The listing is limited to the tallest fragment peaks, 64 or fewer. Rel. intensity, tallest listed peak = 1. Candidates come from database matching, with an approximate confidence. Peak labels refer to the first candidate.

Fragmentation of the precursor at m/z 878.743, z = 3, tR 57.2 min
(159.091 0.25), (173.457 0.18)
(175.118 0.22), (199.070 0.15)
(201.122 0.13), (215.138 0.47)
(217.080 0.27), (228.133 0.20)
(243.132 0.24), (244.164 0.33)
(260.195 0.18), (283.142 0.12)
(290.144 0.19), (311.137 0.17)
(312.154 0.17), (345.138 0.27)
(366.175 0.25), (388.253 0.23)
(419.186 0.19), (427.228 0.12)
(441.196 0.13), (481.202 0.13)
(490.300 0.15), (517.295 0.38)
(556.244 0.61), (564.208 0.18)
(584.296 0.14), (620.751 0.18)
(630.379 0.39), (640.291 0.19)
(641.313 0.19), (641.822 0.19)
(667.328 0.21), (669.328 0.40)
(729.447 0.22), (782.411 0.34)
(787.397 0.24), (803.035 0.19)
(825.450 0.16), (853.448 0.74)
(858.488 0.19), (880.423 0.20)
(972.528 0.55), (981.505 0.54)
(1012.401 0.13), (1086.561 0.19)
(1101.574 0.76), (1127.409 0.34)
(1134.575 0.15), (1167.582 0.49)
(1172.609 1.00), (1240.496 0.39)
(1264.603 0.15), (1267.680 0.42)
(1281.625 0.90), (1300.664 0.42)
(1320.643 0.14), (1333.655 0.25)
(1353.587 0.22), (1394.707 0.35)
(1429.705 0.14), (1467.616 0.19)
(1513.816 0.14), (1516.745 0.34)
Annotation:
m/z 175.12: y1 +R
m/z 290.14: y2 +D
m/z 419.19: y3 +E
m/z 556.24: y4 +H
m/z 669.33: y5 +I
m/z 782.41: y6 +L
m/z 853.45: y7 +A
m/z 427.23: y7^2
m/z 981.51: y8 +Q
m/z 1167.58: y9 +W
m/z 584.30: y9^2
m/z 1281.63: y10 +N
m/z 641.31: y10^2
m/z 1394.71: y11 +I
m/z 366.18: b3 +EVH
m/z 481.20: b4 +D
m/z 1127.41: b10
m/z 564.21: b10^2
m/z 1240.50: b11 +I
m/z 620.75: b11^2
m/z 1353.59: b12 +I
m/z 1467.62: b13 +N
m/z 1264.60: y10-NH3
m/z 201.12: a2
m/z 228.13: int NI
m/z 159.09: immonium W
Proposed peptides:
1) EVHDSC[Carbamidomethyl]NNGNIINWQALIHEDR (confidence 99%)
Modified residues: carbamidomethylation on C6
Explained intensity: 44%
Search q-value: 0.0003

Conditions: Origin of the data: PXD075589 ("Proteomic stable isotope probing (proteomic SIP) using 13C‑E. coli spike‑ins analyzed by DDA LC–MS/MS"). Conditions of this sample: organism: mouse gut microbiome with Escherichia coli spike-in; material: feces peptides spiked with E. coli peptides; treatment: 13C-labeled E. coli peptide spike-in; dose: 50 atom% 13C. The protease used was trypsin. Instrument used: Orbitrap Fusion. Fragmentation used: HCD.